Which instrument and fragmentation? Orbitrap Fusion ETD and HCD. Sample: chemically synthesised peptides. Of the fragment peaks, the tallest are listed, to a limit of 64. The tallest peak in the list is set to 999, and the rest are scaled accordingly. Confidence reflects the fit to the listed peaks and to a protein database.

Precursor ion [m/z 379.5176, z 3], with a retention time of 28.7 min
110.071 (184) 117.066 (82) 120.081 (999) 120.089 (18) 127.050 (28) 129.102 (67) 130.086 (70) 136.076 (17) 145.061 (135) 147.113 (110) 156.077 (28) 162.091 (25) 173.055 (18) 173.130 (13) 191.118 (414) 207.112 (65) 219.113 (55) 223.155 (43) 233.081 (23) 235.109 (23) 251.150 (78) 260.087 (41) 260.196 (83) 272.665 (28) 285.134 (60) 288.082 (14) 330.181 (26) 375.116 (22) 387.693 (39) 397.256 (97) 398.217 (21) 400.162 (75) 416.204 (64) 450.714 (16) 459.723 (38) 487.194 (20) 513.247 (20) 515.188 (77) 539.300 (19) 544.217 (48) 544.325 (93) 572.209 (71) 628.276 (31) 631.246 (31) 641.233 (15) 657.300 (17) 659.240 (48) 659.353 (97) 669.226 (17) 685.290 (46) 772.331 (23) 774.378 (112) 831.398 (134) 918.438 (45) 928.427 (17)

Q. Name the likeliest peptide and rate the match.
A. AFSGDDFHIK
Estimated probability: 99%

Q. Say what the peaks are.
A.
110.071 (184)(H immonium) 117.066 (82)(int. SG-CO) 120.081 (999)(F immonium) 120.089 (18)(none) 127.050 (28)(int. SG-H2O) 129.102 (67)(y1-H2O) 130.086 (70)(y1-NH3) 136.076 (17)(none) 145.061 (135)(int. SG) 147.113 (110)(y1) 156.077 (28)(none) 162.091 (25)(none) 173.055 (18)(int. GD) 173.130 (13)(none) 191.118 (414)(a2) 207.112 (65)(int. FS-CO) 219.113 (55)(b2) 223.155 (43)(int. HI-CO) 233.081 (23)(none) 235.109 (23)(int. FS) 251.150 (78)(int. HI) 260.087 (41)(int. SGD) 260.196 (83)(y2) 272.665 (28)(y4^2) 285.134 (60)(int. FH) 288.082 (14)(int. GDD) 330.181 (26)(y5^2) 375.116 (22)(int. SGDD) 387.693 (39)(y6^2) 397.256 (97)(y3) 398.217 (21)(int. FHI) 400.162 (75)(int. DFH) 416.204 (64)(y7^2) 450.714 (16)(y8-H2O^2) 459.723 (38)(y8^2) 487.194 (20)(none) 513.247 (20)(int. DFHI) 515.188 (77)(int. DDFH) 539.300 (19)(none) 544.217 (48)(none) 544.325 (93)(y4) 572.209 (71)(none) 628.276 (31)(none) 631.246 (31)(none) 641.233 (15)(none) 657.300 (17)(none) 659.240 (48)(none) 659.353 (97)(y5) 669.226 (17)(none) 685.290 (46)(none) 772.331 (23)(none) 774.378 (112)(y6) 831.398 (134)(y7) 918.438 (45)(y8) 928.427 (17)(none)

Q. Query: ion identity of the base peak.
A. Identity of m/z 120.081: F immonium - the immonium ion of phenylalanine.

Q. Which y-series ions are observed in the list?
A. y1, y2, y3, y4, y5, y6, y7 and y8.

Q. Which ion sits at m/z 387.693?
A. m/z 387.693 = y6^2; the last 6 residues (DDFHIK), charge 2+.